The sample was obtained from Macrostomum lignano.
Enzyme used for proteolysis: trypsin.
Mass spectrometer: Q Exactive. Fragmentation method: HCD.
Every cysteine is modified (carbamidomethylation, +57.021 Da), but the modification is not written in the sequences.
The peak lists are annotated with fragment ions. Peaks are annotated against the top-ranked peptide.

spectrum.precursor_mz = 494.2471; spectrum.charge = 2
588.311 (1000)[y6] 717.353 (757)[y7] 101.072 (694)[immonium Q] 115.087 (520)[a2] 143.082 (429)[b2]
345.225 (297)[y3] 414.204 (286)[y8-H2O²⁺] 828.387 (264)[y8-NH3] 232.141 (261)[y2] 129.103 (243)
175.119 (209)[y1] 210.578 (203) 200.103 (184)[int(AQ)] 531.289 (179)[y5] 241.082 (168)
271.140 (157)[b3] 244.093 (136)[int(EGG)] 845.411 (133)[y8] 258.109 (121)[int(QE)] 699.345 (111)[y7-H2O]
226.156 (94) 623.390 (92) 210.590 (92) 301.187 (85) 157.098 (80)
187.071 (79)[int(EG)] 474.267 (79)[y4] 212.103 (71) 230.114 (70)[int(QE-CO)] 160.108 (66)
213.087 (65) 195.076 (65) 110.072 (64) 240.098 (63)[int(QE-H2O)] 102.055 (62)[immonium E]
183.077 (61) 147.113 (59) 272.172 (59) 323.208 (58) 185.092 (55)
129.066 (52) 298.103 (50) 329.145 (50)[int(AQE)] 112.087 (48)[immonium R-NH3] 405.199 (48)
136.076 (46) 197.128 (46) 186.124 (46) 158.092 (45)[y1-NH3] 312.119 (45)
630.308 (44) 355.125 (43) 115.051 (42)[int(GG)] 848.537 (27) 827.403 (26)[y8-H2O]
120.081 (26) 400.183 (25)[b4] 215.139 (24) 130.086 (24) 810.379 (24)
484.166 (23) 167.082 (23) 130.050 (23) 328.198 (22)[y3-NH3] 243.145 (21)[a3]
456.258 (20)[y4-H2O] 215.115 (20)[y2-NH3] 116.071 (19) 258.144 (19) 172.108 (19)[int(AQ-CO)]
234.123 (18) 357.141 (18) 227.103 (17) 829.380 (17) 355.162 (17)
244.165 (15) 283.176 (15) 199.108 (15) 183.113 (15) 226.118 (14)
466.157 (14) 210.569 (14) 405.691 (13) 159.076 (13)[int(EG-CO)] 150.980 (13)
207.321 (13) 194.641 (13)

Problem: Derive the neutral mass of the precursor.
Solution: The expression (m/z − 1.00728) × 2 evaluates to 986.480 Da.

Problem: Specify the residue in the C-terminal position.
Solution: Residue: arginine (R).

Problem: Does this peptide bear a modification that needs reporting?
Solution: Modifications to report: none.

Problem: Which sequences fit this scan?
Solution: AAQEGGELGR (very strong)

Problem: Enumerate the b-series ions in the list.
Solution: b2, b3 and b4.